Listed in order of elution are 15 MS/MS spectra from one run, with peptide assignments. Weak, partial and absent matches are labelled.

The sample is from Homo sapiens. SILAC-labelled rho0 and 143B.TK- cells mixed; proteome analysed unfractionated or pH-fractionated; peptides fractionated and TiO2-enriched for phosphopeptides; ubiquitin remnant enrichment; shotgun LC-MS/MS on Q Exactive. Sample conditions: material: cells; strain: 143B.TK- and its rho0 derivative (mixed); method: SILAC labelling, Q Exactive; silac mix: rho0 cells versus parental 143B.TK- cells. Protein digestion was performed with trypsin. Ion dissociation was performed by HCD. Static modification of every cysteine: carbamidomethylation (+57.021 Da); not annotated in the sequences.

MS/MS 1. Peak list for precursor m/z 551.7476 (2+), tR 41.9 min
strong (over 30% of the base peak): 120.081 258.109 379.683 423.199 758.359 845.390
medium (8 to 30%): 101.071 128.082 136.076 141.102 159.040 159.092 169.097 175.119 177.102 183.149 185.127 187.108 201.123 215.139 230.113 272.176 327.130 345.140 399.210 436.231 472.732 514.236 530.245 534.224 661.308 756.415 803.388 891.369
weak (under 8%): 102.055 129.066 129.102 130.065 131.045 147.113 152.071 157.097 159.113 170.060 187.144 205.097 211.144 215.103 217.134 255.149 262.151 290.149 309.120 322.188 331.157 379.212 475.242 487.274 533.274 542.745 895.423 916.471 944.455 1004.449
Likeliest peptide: (+43.01)-DVSPFDHSR
Confidence in the match: very strong, 99%
Interpreted peaks: 120.081 is immonium F, 131.045 is a1, 159.040 is b1, 159.113 is int(VS-28), 169.097 is int(VS-18), 175.119 is y1, 187.108 is int(VS), 230.113 is a2, 258.109 is b2, 262.151 is y2, 327.130 is b3-18, 331.157 is y5^2, 345.140 is b3, 379.683 is y6^2, 399.210 is y3, 423.199 is y7^2, 472.732 is y8^2, 514.236 is y4, 542.745 is prec-18^2, 661.308 is y5, 758.359 is y6, 845.390 is y7, 944.455 is y8

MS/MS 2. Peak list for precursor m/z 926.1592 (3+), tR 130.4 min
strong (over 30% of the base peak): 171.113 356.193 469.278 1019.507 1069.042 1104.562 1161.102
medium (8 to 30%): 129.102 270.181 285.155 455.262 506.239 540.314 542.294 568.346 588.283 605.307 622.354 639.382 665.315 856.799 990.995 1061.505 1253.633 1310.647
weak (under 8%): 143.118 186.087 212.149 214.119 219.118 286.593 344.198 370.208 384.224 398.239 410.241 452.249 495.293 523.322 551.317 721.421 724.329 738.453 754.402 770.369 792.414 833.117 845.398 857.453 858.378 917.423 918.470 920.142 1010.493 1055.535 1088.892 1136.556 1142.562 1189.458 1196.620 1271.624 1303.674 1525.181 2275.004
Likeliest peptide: VAVNALAVGEPGTASKPASPIGGPTQEEK at M+1
Confidence in the match: strong, 90%
Interpreted peaks: 129.102 is y1-18, 143.118 is a2, 171.113 is b2, 186.087 is int(NA), 214.119 is int(VN), 270.181 is b3, 285.155 is int(AVN), 356.193 is int(AVNA), 370.208 is int(NALA), 384.224 is b4, 398.239 is int(VNAL), 455.262 is b5, 542.294 is int(PGTASK), 551.317 is b6-17, 568.346 is b6, 622.354 is b7-17, 639.382 is b7, 721.421 is b8-17, 738.453 is b8, 770.369 is y7-18, 845.398 is y8, 920.142 is prec-17^3, 990.995 is y20^2, 1010.493 is y21-18^2, 1019.507 is y21^2, 1055.535 is y10, 1069.042 is y22^2, 1104.562 is y23^2, 1142.562 is y11, 1161.102 is y24^2, 1196.620 is y25^2, 1253.633 is y26^2, 1310.647 is y13

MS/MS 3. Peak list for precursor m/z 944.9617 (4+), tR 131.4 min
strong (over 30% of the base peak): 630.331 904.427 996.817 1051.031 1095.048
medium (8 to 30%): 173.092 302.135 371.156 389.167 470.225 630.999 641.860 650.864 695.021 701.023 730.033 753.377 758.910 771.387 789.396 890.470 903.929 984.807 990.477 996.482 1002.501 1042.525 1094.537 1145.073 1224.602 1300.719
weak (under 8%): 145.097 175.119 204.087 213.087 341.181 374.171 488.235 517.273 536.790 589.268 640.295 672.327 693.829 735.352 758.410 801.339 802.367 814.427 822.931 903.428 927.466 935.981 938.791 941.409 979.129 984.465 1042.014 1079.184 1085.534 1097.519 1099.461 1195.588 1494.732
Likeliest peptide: TAESVTSLPSQNNGTTSPDPFESQPLTVASSKPSSAR at M+1
Confidence in the match: moderate, 70%
Other contenders: TAESVTSLPSQNN(+0.98)GTTSPDPFESQPLTVASSKPSSAR (very weak, 15%)
Interpreted peaks for the first candidate: 145.097 is a2, 173.092 is b2, 175.119 is y1, 213.087 is int(PD), 302.135 is b3, 371.156 is b4-18, 374.171 is int(PFE), 389.167 is b4, 470.225 is b5-18, 488.235 is b5, 517.273 is y5, 536.790 is y11-18^2, 630.331 is y18^3, 641.860 is y13-18^2, 650.864 is y13^2, 701.023 is y20^3, 730.033 is y21^3, 758.410 is y15^2, 758.910 is y15^2 13C, 771.387 is b8-18, 789.396 is b8, 822.931 is y16^2, 890.470 is y9, 935.981 is y18-18^2, 996.482 is y29^3, 996.817 is y29^3 13C, 1002.501 is y19^2, 1042.525 is y20-17^2, 1051.031 is y20^2, 1085.534 is y21-18^2, 1094.537 is y21^2, 1095.048 is y21^2 13C, 1145.073 is y22^2, 1195.588 is y23^2, 1300.719 is y13

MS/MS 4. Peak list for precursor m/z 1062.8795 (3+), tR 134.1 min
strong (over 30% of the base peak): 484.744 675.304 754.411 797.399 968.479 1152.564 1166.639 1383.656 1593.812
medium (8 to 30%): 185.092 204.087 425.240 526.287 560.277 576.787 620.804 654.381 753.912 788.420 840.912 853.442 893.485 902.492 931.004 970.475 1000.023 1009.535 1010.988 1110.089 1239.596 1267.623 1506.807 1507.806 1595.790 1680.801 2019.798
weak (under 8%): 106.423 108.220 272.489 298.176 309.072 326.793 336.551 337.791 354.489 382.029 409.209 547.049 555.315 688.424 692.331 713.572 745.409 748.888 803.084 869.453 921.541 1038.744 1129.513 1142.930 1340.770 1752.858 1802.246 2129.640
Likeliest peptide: VPEVTKPSLSQPTAASPIGSSPSPPVN(+0.98)GGNNAK
Confidence in the match: strong, 90%
Interpreted peaks: 185.092 is int(PS), 298.176 is a3, 409.209 is int(PPVN(+0.98)), 425.240 is b4, 484.744 is y10^2, 526.287 is b5, 555.315 is int(PEVTK), 560.277 is y6, 576.787 is y12^2, 654.381 is b6, 675.304 is y7, 692.331 is y15^2, 753.912 is b15^2, 788.420 is b16-18^2, 797.399 is y17^2, 840.912 is y18^2, 893.485 is b18-18^2, 902.492 is b18^2, 931.004 is b19^2, 968.479 is y10, 1009.535 is b21-17^2, 1010.988 is y22^2, 1110.089 is b23^2, 1152.564 is y12, 1166.639 is b11, 1239.596 is y13, 1383.656 is y15, 1506.807 is b15, 1593.812 is prec^2, 1680.801 is y18

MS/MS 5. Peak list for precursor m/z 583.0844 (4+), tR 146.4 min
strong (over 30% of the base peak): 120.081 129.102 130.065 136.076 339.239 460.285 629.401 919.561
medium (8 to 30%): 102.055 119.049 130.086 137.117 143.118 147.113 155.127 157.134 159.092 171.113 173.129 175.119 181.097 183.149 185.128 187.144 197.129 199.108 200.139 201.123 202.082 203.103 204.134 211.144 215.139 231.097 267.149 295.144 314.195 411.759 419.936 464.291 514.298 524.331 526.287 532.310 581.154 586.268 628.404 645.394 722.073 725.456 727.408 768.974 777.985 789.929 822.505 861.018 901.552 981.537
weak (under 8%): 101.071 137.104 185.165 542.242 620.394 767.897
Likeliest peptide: IGSNNSTTPTVPLKPPPPLTLGK
Confidence in the match: strong, 90%
Interpreted peaks: 129.102 is y1-18, 130.086 is y1-17, 143.118 is a2, 147.113 is y1, 171.113 is b2, 201.123 is y4-17^2, 204.134 is y2, 339.239 is int(PLK), 411.759 is y8^2, 419.936 is y12^3, 460.285 is y9^2, 524.331 is y10^2, 620.394 is y12-18^2, 628.404 is y6, 629.401 is y12^2, 725.456 is y7, 768.974 is y15-18^2, 777.985 is y15^2, 822.505 is y8, 901.552 is y9-18, 919.561 is y9

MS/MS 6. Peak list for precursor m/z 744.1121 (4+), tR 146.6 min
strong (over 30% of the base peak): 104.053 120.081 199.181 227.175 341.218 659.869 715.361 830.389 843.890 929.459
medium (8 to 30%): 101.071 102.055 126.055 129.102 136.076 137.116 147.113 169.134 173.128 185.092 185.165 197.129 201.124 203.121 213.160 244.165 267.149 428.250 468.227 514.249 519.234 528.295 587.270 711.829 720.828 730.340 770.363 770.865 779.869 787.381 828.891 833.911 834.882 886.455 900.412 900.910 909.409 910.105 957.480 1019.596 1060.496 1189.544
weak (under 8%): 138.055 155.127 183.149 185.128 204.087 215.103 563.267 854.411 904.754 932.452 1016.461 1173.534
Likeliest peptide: ILPVYEQ(+0.98)GSHFQPSTVEMVDGETSPPK
Confidence in the match: weak, 40%
Other contenders: ILPVYEQGSHFQ(+0.98)PSTVEMVDGETSPPK (very weak, 35%); ILPVYEQGSHFQPSTVEMVDGETSPPK at M+1 (very weak, 15%)
Interpreted peaks for the first candidate: 101.071 is immonium Q, 102.055 is immonium E, 104.053 is immonium M, 120.081 is immonium F, 129.102 is y1-18, 136.076 is immonium Y, 147.113 is y1, 169.134 is int(PV-28), 173.128 is int(TV-28), 185.092 is int(PS), 197.129 is int(PV), 199.181 is a2, 201.124 is int(TV), 215.103 is int(VD), 227.175 is b2, 244.165 is y2, 341.218 is y3, 428.250 is y4, 514.249 is int(PSTVE), 715.361 is y7, 730.340 is y14-17^2, 787.381 is y15^2, 830.389 is y8, 929.459 is y9, 1060.496 is y10, 1189.544 is y11

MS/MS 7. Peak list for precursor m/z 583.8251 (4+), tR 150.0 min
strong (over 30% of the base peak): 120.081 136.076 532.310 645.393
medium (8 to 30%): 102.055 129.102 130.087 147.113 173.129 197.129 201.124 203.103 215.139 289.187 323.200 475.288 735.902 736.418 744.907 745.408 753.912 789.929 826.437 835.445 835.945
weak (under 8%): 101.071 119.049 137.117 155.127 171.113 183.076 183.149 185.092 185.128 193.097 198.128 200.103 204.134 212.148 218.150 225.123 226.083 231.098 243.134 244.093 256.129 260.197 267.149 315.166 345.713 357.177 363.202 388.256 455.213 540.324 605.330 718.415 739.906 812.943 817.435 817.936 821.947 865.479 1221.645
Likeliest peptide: ELSLTPITGAKPSATGYLGSVAAK
Confidence in the match: strong, 90%
Interpreted peaks: 102.055 is a1, 129.102 is y1-18, 130.087 is y1-17, 136.076 is immonium Y, 147.113 is y1, 171.113 is int(LG), 185.092 is int(PS), 201.124 is y2-17, 215.139 is a2, 218.150 is y2, 225.123 is b2-18, 243.134 is b2, 256.129 is int(PSA), 289.187 is y3, 315.166 is int(GSVA), 323.200 is y7^2, 357.177 is int(PSAT), 388.256 is y4, 475.288 is y5, 532.310 is y6, 645.393 is y7, 736.418 is b7-18, 753.912 is b16-18^2, 789.929 is y17^2, 835.445 is b17-18^2, 835.945 is b17-18^2 13C, 865.479 is y9, 1221.645 is y13

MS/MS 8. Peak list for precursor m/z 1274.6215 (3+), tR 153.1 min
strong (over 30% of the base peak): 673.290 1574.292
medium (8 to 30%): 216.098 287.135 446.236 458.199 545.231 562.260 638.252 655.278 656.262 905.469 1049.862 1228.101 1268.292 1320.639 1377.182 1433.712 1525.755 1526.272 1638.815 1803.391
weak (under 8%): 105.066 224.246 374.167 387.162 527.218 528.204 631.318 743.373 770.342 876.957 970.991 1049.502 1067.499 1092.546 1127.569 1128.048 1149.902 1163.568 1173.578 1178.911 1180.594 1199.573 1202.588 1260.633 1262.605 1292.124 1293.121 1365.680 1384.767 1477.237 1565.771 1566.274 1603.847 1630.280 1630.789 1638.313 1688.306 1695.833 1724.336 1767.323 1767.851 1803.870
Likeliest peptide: SQASGNQPPSILGQGGSAQNM(+15.99)GPRPGAPSQGLFGQPSSR
Confidence in the match: strong, 90%
Interpreted peaks: 216.098 is b2, 287.135 is b3, 374.167 is b4, 387.162 is int(SGNQ), 446.236 is y4, 527.218 is b6-18, 528.204 is b6-17, 545.231 is b6, 631.318 is y6, 655.278 is b7-18, 656.262 is b7-17, 673.290 is b7, 743.373 is y15^2, 770.342 is b8, 1049.502 is b11-18, 1180.594 is b12, 1260.633 is y12, 1293.121 is y26^2, 1365.680 is b14, 1566.274 is y32-18^2, 1630.789 is y33-17^2, 1803.870 is y37^2

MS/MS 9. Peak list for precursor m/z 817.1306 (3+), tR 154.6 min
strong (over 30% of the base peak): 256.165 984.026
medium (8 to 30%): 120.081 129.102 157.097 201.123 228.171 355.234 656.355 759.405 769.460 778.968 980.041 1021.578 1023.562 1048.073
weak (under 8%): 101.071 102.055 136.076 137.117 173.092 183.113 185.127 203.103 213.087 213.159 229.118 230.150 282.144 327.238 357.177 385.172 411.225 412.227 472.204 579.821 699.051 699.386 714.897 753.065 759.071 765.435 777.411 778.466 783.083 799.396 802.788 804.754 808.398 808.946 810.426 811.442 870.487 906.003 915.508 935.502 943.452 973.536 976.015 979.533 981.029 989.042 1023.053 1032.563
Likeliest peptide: (+43.01)-LVVKPPGSSLNGVHPNPTPIVQR
Confidence in the match: strong, 90%
Interpreted peaks: 101.071 is immonium Q, 129.102 is a1, 157.097 is b1, 183.113 is int(SL-18), 201.123 is int(SL), 213.159 is int(IV), 228.171 is a2, 256.165 is b2, 327.238 is a3, 355.234 is b3, 579.821 is y10^2, 699.051 is y20^3, 699.386 is y20^3 13C, 714.897 is b14^2, 935.502 is y18^2, 984.026 is y19^2, 1021.578 is y9, 1048.073 is y20^2

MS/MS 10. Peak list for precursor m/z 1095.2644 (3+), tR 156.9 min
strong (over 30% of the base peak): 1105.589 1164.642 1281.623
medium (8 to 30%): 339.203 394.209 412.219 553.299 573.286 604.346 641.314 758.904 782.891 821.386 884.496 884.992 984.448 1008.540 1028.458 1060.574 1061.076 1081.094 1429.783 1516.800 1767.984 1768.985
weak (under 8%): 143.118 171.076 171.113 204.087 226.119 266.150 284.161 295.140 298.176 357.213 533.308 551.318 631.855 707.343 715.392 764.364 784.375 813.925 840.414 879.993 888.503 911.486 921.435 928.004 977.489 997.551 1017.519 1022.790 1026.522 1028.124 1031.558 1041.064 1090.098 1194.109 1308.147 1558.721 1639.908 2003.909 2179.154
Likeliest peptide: KDLPPPPPPPQPPAPIQPQSVPPPIQPEAEK
Confidence in the match: strong, 90%
Interpreted peaks: 226.119 is b2-18, 266.150 is int(PPA), 284.161 is int(SVP), 339.203 is b3-18, 357.213 is b3, 394.209 is int(QPPA), 412.219 is int(PQSV), 533.308 is b5-18, 551.318 is b5, 553.299 is y10^2, 573.286 is y5, 604.346 is int(PPAPIQ), 715.392 is b14^2, 758.904 is y14^2, 813.925 is y15-18^2, 884.496 is b17^2, 884.992 is b17^2 13C, 911.486 is y8, 928.004 is y17^2, 1008.540 is y9, 1031.558 is b20-18^2, 1060.574 is y20^2, 1061.076 is y20^2 13C, 1081.094 is b21-18^2, 1090.098 is b21^2, 1105.589 is y10, 1164.642 is b11, 1429.783 is b14, 1516.800 is y14, 1639.908 is b16, 1767.984 is b17, 1768.985 is b17 13C

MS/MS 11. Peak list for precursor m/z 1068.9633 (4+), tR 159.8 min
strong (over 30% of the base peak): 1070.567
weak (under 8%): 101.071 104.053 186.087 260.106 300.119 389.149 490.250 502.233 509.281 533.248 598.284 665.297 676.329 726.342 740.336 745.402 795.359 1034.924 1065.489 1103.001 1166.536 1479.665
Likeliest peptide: MQELYGDGKDGDTQTDAGGEPDSLGQQPTDTPYEWDLDK
Confidence in the match: strong, 90%
Interpreted peaks: 101.071 is immonium Q, 104.053 is immonium M, 186.087 is int(AGG), 260.106 is b2, 300.119 is int(PDS), 389.149 is b3, 490.250 is y4, 502.233 is b4, 533.248 is y8^2, 598.284 is int(PDSLGQ), 665.297 is b5, 676.329 is y5, 740.336 is y12^2, 795.359 is y13-18^2, 1034.924 is b20^2, 1065.489 is y8, 1103.001 is y19^2, 1166.536 is y9, 1479.665 is y12

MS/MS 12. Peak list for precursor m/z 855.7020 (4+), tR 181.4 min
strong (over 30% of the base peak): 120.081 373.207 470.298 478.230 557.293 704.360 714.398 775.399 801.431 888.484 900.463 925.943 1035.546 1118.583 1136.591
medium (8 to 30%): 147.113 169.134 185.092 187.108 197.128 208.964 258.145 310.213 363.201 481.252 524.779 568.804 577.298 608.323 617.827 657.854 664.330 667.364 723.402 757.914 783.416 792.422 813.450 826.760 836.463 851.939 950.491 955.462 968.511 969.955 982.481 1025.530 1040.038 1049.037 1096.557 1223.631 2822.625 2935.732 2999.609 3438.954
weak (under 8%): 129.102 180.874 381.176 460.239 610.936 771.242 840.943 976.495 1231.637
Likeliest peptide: KILDPNTGEPAPVLSSPPPADVSTFLAFPSPEK at M+1
Confidence in the match: strong, 90%
Interpreted peaks: 120.081 is immonium F, 129.102 is y1-18, 147.113 is y1, 169.134 is b3-18^2, 185.092 is int(SP), 187.108 is y3^2, 197.128 is int(PV), 258.145 is y2-18, 310.213 is int(PVL), 363.201 is int(PPPA), 373.207 is y3, 381.176 is int(PPAD), 460.239 is y4, 470.298 is b4, 478.230 is int(PPPAD), 557.293 is y5, 568.804 is b11^2, 577.298 is int(PPPADV), 608.323 is b12-18^2, 657.854 is b13-18^2, 704.360 is y6, 714.398 is b14-18^2, 723.402 is b14^2, 757.914 is b15-18^2, 775.399 is y7, 801.431 is b16-18^2, 851.939 is y16^2, 888.484 is y8, 900.463 is y17^2, 950.491 is b9-18, 968.511 is b9, 1035.546 is y9, 1040.038 is b21-18^2, 1049.037 is b21^2, 1118.583 is b11-18, 1136.591 is b11, 1223.631 is y11

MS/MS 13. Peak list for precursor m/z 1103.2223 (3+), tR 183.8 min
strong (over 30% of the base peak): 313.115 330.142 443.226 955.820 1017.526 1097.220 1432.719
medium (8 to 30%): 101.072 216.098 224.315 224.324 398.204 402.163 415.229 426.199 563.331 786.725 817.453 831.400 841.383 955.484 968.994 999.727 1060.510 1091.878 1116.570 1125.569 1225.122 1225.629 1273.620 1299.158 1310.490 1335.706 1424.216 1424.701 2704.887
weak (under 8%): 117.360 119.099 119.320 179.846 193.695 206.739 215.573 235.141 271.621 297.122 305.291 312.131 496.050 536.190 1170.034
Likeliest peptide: QSNLPGNFTVNTPPTPEDLMLSQYVYRPK at M+1
Confidence in the match: strong, 90%
Interpreted peaks: 101.072 is a1, 216.098 is b2, 312.131 is b3-18, 313.115 is b3-17, 330.142 is b3, 415.229 is a4, 426.199 is b4-17, 443.226 is b4, 563.331 is y4, 841.383 is b8-17, 968.994 is y16^2, 1017.526 is y17^2, 1097.220 is prec-17^3, 1225.122 is y21^2, 1225.629 is y21^2 13C, 1273.620 is b12, 1424.216 is y25-17^2, 1432.719 is y25^2

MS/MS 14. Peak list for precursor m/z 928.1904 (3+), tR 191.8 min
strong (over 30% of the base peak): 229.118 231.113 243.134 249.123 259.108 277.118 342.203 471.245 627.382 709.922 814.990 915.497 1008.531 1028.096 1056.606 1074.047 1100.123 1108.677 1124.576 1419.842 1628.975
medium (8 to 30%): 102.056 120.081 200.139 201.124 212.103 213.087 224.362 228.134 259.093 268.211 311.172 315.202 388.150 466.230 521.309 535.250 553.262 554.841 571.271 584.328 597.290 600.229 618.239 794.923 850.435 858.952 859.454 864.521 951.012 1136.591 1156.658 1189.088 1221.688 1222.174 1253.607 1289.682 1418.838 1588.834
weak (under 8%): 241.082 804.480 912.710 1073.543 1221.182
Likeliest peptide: N(+0.98)LLEISGPETVPLPNVPSIALPSKPAK
Confidence in the match: strong, 90%
Interpreted peaks: 102.056 is immonium E, 200.139 is y2-18, 201.124 is a2, 212.103 is int(PN), 229.118 is b2, 243.134 is int(LE), 311.172 is int(PNV), 315.202 is y3, 342.203 is b3, 471.245 is b4, 521.309 is int(PLPNV), 554.841 is y11^2, 584.328 is b5, 627.382 is y6, 709.922 is y14^2, 814.990 is y16^2, 864.521 is y17^2, 1028.096 is y20^2, 1056.606 is y21^2, 1100.123 is y22^2, 1108.677 is y11, 1136.591 is b11-18, 1156.658 is y23^2, 1221.182 is y24^2, 1221.688 is y24^2 13C, 1418.838 is y14, 1419.842 is y14 13C, 1628.975 is y16

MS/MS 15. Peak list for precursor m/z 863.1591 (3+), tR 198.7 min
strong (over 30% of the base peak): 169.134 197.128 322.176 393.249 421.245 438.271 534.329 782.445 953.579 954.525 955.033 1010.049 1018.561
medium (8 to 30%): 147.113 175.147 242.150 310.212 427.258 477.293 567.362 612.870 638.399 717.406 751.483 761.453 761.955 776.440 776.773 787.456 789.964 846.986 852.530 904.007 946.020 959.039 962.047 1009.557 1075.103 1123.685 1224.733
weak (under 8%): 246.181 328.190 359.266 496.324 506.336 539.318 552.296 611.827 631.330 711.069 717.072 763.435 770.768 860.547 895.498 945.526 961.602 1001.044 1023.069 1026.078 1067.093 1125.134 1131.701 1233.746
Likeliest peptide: QIPVLQTNNGPSLTGLTTIAAHLVK at M+1
Confidence in the match: strong, 90%
Interpreted peaks: 147.113 is y1, 169.134 is int(PV-28), 197.128 is int(PV), 242.150 is b2, 246.181 is y2, 310.212 is int(IPV), 322.176 is b3-17, 359.266 is y3, 421.245 is b4-17, 438.271 is b4, 477.293 is y9^2, 496.324 is y4, 534.329 is b5-17, 539.318 is int(PVLQT), 567.362 is y5, 612.870 is y12^2, 638.399 is y6, 751.483 is y7, 761.453 is y15^2, 761.955 is y15^2 13C, 763.435 is b7-17, 782.445 is y23^3, 789.964 is y16^2, 846.986 is y17^2, 852.530 is y8, 895.498 is y18-17^2, 904.007 is y18^2, 945.526 is y19-18^2, 946.020 is y19-17^2, 953.579 is y9, 954.525 is y19^2, 955.033 is y19^2 13C, 1009.557 is y20-18^2, 1010.049 is y20-17^2, 1018.561 is y20^2, 1075.103 is y21^2, 1123.685 is y11, 1224.733 is y12